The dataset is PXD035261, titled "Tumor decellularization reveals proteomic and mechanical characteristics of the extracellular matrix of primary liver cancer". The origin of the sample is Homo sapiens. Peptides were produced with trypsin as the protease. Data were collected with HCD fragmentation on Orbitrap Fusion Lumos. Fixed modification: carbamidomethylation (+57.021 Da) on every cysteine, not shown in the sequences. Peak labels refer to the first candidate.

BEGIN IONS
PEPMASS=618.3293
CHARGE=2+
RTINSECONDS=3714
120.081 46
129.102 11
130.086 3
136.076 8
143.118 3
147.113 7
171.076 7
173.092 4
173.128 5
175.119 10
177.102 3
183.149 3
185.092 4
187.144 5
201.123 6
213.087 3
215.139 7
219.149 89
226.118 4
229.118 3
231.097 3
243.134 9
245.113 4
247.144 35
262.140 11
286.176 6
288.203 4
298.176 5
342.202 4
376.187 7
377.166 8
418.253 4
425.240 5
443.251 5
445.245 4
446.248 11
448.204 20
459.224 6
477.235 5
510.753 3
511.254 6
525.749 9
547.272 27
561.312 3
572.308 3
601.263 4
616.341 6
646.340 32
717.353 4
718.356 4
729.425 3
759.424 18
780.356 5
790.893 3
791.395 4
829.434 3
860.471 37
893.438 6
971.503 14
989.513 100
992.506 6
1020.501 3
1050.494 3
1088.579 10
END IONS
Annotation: [(120.08, "Imm-F"), (129.10, "y1-H2O+"), (130.09, "y1-NH3+"), (147.11, "y1+"), (187.14, "TL-CO internal"), (201.12, "VE-CO internal"), (213.09, "ET-H2O internal"), (215.14, "TL internal"), (219.15, "a2+"), (229.12, "VE internal"), (231.10, "ET internal"), (245.11, "y2-NH3+"), (247.14, "b2+"), (262.14, "y2+"), (376.19, "b3+"), (377.17, "y3+"), (443.25, "VETL internal"), (448.20, "y4+"), (459.22, "b4-H2O+"), (477.24, "b4+"), (547.27, "y5+"), (572.31, "b5-H2O+"), (646.34, "y6+"), (759.42, "y7+"), (860.47, "y8+"), (971.50, "y9-H2O+"), (989.51, "y9+"), (1088.58, "y10+")]
Peptide matches: {"FVETLVVADDK": "99%"}
Modifications: none
Molecular formula: C56H90N12O19
Intensity explained: 75%
Bonds covered: 10 of 10
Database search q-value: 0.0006
Taxon: Homo sapiens
Measured neutral mass: 1234.644 Da
Stretches of unproven order: none